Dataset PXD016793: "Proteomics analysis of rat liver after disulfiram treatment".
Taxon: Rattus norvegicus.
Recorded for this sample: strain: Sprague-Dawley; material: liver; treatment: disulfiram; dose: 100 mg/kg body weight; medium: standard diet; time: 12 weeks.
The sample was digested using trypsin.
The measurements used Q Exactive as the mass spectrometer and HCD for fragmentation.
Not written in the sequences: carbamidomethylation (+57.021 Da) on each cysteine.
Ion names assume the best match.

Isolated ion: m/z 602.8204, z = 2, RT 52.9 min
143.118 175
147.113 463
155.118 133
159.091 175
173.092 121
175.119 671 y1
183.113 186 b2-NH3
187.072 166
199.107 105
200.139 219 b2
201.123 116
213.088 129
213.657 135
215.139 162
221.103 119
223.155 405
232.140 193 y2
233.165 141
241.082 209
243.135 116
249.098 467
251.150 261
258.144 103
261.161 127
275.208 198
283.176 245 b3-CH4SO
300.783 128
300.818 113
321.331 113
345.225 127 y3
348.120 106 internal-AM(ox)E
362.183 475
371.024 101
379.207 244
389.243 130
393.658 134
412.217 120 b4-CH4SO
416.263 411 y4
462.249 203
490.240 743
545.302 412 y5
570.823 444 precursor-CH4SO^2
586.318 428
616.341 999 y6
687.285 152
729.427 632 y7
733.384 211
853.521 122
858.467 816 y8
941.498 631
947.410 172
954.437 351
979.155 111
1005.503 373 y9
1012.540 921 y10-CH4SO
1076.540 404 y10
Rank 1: KAM(ox)EIAEALGR, 0.99
Calculated mass: 1203.6282 Da
Error: -1.6 ppm
Cleavages seen: 10 of 10
Neutral mass: 1203.626 Da
Order not fixed by the main ion series: none